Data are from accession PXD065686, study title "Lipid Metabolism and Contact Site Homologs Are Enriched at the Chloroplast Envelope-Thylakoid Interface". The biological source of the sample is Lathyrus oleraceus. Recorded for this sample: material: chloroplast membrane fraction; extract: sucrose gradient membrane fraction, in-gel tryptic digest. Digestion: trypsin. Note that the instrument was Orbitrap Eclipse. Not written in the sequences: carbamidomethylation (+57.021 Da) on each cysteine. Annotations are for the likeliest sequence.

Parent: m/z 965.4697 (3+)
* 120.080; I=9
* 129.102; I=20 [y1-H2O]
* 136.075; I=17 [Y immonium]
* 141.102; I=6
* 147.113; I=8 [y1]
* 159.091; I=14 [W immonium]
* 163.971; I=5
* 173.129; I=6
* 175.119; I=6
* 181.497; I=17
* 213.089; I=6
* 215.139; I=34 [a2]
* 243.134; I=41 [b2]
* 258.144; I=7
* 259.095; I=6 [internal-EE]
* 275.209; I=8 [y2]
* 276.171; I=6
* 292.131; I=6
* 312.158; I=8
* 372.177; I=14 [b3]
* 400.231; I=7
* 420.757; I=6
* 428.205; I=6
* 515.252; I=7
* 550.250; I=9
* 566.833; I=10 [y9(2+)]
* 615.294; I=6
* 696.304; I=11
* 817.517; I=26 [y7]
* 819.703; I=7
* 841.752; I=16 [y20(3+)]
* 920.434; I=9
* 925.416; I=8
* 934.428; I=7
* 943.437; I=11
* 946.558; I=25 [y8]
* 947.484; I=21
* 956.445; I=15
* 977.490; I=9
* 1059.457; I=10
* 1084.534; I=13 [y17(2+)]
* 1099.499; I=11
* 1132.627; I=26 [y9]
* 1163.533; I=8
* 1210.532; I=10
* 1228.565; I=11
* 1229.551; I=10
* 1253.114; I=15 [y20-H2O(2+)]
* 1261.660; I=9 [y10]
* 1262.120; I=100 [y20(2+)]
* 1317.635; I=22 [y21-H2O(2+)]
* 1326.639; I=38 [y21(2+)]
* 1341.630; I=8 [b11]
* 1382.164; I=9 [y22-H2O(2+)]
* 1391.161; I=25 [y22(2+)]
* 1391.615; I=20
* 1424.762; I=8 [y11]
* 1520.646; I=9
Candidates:
* IEEPEEIRESEEYEWESLQTLKK (99%)
PTMs: none; Monoisotopic mass: 2893.3869 Da; Bond coverage: 12 of 22; Organism: Pisum sativum; Observed mass: 2893.387 Da